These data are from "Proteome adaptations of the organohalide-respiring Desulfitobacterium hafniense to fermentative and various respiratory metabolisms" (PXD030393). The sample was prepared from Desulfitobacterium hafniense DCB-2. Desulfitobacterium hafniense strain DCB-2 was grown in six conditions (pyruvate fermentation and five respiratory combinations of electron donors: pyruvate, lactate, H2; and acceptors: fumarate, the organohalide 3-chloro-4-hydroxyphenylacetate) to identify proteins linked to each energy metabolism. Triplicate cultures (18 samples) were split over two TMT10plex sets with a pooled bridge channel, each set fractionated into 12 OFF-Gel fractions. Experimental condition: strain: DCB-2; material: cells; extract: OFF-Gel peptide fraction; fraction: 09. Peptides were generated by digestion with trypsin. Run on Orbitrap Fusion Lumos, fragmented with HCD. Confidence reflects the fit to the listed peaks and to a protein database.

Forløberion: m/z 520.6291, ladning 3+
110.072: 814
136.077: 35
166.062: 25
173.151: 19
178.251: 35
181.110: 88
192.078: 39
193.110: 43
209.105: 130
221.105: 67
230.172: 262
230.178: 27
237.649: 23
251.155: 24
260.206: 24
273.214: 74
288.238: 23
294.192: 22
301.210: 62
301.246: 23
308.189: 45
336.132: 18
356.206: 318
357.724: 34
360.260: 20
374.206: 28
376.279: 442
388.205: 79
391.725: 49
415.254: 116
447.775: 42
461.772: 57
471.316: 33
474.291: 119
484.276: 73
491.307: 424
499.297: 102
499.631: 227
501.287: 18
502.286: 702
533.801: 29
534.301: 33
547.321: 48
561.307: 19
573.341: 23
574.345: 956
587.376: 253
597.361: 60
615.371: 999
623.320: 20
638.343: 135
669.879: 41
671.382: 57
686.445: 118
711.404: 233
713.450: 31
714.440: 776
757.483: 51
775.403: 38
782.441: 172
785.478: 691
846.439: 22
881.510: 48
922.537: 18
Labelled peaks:
y1 +K[TMT6plex] 376.279
y2 +D 491.307
y3 +M[Oxidation] 638.343
y4 +H 775.403
y4^2+ 388.205
y5 +A 846.439
b1 +[TMT6plex]-A 301.210
b2 +N 415.254
b3 +S 502.286
b4 +L 615.371
b5 +V 714.440
b6 +A 785.478
b7 +H 922.537
b7^2+ 461.772
y3-CH4SO 574.345
y4-CH4SO 711.404
y4-CH4SO^2+ 356.206
y5-CH4SO 782.441
y6-CH4SO 881.510
b3-H2O 484.276
b4-H2O 597.361
a1 273.214
a3 474.291
a4 587.376
a5 686.445
a6 757.483
precursor-CH4SO^3+ 499.297
int AH-CO 181.110
int AH 209.105
imm H 110.072
whole tag 230.172
Leading candidate: [TMT6plex]-ANSLVAHM[Oxidation]DK[TMT6plex] (99%)
Modifications: a TMT 6/10/11-plex tag on the N-terminus, oxidation on M8 and a TMT 6/10/11-plex tag on K10; Molecular formula: C61[13C]8H116N16[15N]2O20S; Calculated mass: 1558.8543 Da; Precursor error: +7.1 ppm; Matched intensity: 87%; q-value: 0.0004; Protein's organism: Desulfitobacterium hafniense